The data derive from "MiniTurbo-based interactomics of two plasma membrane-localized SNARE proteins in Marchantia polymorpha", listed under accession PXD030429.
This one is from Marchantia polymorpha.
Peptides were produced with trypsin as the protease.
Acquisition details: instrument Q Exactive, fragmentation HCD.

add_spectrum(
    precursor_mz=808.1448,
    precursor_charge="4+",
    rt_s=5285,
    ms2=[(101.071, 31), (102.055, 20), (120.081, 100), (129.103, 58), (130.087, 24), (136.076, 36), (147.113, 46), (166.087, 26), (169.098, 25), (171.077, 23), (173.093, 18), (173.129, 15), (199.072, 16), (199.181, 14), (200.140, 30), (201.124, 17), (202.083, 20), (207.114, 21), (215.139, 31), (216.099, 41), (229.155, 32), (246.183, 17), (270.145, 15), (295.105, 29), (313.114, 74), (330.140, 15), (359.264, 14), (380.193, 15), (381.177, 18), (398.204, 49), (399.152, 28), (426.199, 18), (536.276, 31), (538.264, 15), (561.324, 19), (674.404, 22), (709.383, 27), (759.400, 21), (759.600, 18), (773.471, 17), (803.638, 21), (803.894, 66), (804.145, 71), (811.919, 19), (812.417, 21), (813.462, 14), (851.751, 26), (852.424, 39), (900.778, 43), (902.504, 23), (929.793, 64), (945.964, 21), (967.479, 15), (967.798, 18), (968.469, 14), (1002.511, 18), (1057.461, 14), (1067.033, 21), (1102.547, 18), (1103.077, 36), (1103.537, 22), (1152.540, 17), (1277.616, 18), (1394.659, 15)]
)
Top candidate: QSNISFDSFAELC(cam)DKKEAEQEVLSDLVK
How sure: confident
Formula: C139H221N35O51S; Theoretical neutral mass: 3228.5496 Da; Error: +0.1 ppm; Explained intensity: 58%; Backbone bonds with an ion: 16 of 27; Order not shown by the fragments: Q1-S2, D7-F9, C13-Q20, S24-D25
Ion assignments: y1 = 147.113, y2 = 246.183, y3 = 359.264, y5 = 561.324, y6 = 674.404, y7 = 773.471, y8 = 902.504, y16^2 = 945.964, y17^2 = 1002.511, y18^2 = 1067.033, y19^2 = 1102.547, y22^3 = 851.751, y23^3 = 900.778, y24^3 = 929.793, y25^3 = 967.479, b2 = 216.099, b3 = 330.140, y1-H2O = 129.103, y1-NH3 = 130.087, y2-NH3 = 229.155, b2-NH3 = 199.072, b3-NH3 = 313.114, b4-NH3 = 426.199, a1 = 101.071, precursor-H2O^4 = 803.638, precursor-NH3^4 = 803.894, internal-IS-CO = 173.129, internal-IS = 201.124, internal-SN = 202.083, Imm-E = 102.055, Imm-F = 120.081, precursor-NH3^4+i = 804.145